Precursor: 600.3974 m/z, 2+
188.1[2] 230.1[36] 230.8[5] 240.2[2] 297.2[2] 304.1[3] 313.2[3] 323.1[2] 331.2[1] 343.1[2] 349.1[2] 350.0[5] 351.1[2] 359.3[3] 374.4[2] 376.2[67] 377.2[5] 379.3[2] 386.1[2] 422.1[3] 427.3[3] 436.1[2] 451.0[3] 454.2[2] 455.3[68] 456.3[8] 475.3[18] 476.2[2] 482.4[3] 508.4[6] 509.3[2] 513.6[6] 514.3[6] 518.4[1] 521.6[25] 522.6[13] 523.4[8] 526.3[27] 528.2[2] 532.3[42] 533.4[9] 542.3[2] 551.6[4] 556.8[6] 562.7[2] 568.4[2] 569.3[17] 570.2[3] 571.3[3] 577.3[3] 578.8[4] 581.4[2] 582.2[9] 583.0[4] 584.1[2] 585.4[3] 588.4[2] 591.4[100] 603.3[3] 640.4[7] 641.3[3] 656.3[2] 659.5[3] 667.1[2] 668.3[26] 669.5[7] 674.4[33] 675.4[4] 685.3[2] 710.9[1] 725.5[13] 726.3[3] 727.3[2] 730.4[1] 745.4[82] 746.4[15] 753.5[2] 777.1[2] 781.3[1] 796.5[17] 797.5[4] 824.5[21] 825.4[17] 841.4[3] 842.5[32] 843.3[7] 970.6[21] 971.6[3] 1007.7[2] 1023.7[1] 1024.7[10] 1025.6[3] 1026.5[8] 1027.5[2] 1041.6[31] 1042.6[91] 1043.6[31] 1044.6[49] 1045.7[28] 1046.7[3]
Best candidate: K(+229.16)PAAAGVK(+229.16)
Confidence: highly likely
Modifications: a TMT 6/10/11-plex tag on K1 and a TMT 6/10/11-plex tag on K8; Elemental formula: C49[13C]8H100N12[15N]2O13; Calculated monoisotopic mass: 1198.7803 Da; Share of listed intensity explained: 55%; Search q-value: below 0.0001; From protein: Histone H1.5 (H1-5, P16401); Protein positions: 161-168; Observed mass: 1198.780 Da
Peak annotations: {"359.3": "y_1-NH3", "376.2": "y_1", "377.2": "y_1 M+1", "427.3": "a_2", "455.3": "b_2", "456.3": "b_2 M+1", "475.3": "y_2", "476.2": "y_2 M+1", "508.4": "b_3-H2O", "514.3": "y_3-H2O", "526.3": "b_3", "532.3": "y_3", "533.4": "y_3 M+1", "569.3": "a_4", "591.4": "precursor-H2O++", "603.3": "y_4", "668.3": "b_5", "669.5": "b_5 M+1", "674.4": "y_5", "675.4": "y_5 M+1", "725.5": "b_6", "726.3": "b_6 M+1", "745.4": "y_6", "746.4": "y_6 M+1", "796.5": "a_7", "824.5": "b_7", "842.5": "y_7", "843.3": "y_7 M+1"}

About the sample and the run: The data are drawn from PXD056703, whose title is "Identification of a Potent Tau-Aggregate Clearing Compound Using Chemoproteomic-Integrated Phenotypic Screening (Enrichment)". The sample under study is from Homo sapiens. Experimental condition: strain: SH-SY5Y; material: cell lysate; extract: streptavidin enrichment of probe-labelled proteins. The protease here was trypsin. The fragmentation method was CID, and the measurements were made on Orbitrap Fusion Lumos. Low-resolution MS/MS; allow 0.5 m/z on fragment masses.